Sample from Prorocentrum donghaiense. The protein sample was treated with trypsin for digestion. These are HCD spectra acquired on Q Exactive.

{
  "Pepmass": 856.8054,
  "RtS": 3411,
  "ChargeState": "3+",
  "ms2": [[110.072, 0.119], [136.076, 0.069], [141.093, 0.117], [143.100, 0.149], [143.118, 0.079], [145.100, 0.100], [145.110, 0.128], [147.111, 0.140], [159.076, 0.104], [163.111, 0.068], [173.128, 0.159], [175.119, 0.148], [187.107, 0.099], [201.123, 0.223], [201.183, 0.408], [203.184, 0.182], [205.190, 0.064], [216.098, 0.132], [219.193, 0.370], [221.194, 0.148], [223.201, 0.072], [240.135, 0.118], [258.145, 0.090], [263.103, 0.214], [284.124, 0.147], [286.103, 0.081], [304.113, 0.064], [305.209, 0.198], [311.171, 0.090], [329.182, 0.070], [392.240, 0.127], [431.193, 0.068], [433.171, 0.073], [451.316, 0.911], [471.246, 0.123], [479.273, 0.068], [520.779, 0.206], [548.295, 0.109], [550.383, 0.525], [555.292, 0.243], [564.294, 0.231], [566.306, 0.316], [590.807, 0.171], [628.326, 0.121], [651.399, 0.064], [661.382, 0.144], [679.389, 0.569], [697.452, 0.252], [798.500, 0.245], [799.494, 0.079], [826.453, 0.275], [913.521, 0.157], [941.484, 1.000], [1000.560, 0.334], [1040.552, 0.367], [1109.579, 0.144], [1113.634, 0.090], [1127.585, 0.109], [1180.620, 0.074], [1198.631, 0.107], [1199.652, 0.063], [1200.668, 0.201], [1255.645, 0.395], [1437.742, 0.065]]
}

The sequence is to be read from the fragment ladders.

A precursor at m/z 856.8054 with charge 3+ means a neutral mass of 2567.394 Da.

y series, reading in from the C-terminus, initial value water plus a proton (19.018):
y1 451.316: +432.298 = K(+304.21)
y2 550.383: +99.067 = V
y3 697.452: +147.069 = F
y4 798.500: +101.048 = T
y5 913.521: +115.021 = D
y6 1000.560: +87.039 = S
y7 1113.634: +113.074 = L/I
y8 1200.668: +87.034 = S
From: last y ion; to: whole peptide (MH+); difference: 1367.73 = a gap, left open

b series from the N-terminal end, starting value H+ (1.007):
b1 392.240: +391.233 = S with the terminal +304.21
b2 479.273: +87.033 = S
b3 566.306: +87.033 = S
b4 679.389: +113.083 = L/I
b5 826.453: +147.064 = F
b6 941.484: +115.031 = D
b7 1040.552: +99.068 = V
b8 1127.585: +87.033 = S
b9 1198.631: +71.046 = A
b10 1255.645: +57.014 = G

From b 1255.645, y 1200.668 and the neutral mass: 113.10 = L/I

The matching sequence is [iTRAQ8plex]-SSSIFDVSAGISLSDTFVK[iTRAQ8plex], which has a calculated mass of 2567.394 Da. Telling L from I takes more than these masses.

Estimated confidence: almost certain
Assignments:
int(SA)	159.076
int(SI-CO)	173.128
int(VS)	187.107
int(SI)	201.123
int(SAG)	216.098
int(VSA-H2O)	240.135
int(VSA)	258.145
int(FD)	263.103
int(SDT-H2O)	286.103
int(SDT)	304.113
intact tag	305.209
int(SAGI)	329.182
b1	392.240
y1	451.316
b2	479.273
b3-H2O	548.295
y2	550.383
b3	566.306
a4	651.399
b4-H2O	661.382
b4	679.389
y3	697.452
y4	798.500
b5	826.453
y5	913.521
b6	941.484
y6	1000.560
b7	1040.552
b8-H2O	1109.579
y7	1113.634
b8	1127.585
b9-H2O	1180.620
b9	1198.631
y8	1200.668
b10	1255.645
b12-H2O	1437.742